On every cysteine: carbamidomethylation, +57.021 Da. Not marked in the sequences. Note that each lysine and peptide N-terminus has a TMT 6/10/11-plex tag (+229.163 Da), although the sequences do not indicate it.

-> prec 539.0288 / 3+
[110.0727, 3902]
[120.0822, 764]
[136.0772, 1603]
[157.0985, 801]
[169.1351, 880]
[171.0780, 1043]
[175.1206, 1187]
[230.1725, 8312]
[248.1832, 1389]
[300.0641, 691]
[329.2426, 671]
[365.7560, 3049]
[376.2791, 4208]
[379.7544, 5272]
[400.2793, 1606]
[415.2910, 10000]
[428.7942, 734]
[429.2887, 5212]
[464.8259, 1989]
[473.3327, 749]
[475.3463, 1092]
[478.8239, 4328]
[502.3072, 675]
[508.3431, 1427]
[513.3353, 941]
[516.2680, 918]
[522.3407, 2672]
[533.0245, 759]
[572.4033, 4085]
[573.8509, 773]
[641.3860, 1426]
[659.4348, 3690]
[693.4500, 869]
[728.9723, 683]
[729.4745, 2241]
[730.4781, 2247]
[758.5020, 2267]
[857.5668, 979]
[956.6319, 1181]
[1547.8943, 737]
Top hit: KGNVVSPVK (99%)
Mods: only the fixed ones
Calculated monoisotopic mass: 1614.0437 Da
Observed mass: 1614.065 Da
Residues whose order the peaks leave open: K1-N3
Peaks accounted for:
cleaved tag: 230.1725
y1: 376.2791
b3 2+: 379.7544
b4 2+: 429.2887
y2: 475.3463
b5 2+: 478.8239
b6-H2O 2+: 513.3353
b6 2+: 522.3407
precursor-H2O 3+: 533.0245
y3: 572.4033
y4: 659.4348
b3: 758.5020
b4: 857.5668
b5: 956.6319

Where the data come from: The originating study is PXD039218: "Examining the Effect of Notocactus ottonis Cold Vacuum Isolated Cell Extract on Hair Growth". Recorded for this sample: organism: Mus musculus; material: skin; treatment: vehicle (propylene glycol, ethanol, water); time: 1 week; fraction: 4. The protein sample was treated with trypsin for digestion. Mass spectrometer: Q Exactive. Fragmentation method: HCD.